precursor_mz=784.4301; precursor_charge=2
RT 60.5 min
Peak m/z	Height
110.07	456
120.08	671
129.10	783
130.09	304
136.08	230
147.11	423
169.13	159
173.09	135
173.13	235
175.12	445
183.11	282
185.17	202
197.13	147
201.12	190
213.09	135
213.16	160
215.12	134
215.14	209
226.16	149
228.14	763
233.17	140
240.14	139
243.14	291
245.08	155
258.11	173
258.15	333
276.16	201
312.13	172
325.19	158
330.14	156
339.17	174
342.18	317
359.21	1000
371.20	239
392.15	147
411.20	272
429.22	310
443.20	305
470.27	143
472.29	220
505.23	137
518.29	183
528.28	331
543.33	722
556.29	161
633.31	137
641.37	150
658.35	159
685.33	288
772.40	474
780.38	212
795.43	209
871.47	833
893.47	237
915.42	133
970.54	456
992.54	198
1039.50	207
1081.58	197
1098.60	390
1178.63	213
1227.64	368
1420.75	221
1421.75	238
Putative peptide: GAVLEQVVNDALPSR
Confidence: confident, 99%
Other contenders: -
Modifications: none; Elemental formula: C67H114N20O23; Theoretical neutral mass: 1566.8366 Da; Precursor error: +5.8 ppm; Intensity explained: 37%; Bond coverage: 11 of 14; Organism: Mycolicibacterium smegmatis; Observed mass: 1566.846 Da; Stretches of unproven order: G1-V3, P13-S14
Fragment assignments:
y1	175.12
b3	228.14
y3-NH3	342.18
y3	359.21
int LEQ	371.20
b5	470.27
y4	472.29
y5	543.33
y6	658.35
y7	772.40
y8	871.47
y9	970.54
y10-NH3	1081.58
y10	1098.60
y11	1227.64

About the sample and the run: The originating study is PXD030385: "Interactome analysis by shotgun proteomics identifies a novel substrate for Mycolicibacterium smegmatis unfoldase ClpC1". The sample derives from Mycolicibacterium smegmatis MC2 155. Recorded for this sample: strain: MC2155; treatment: anti-FLAG co-immunoprecipitation. Proteins were cut into peptides with trypsin. Measurements were performed with Q Exactive as the instrument.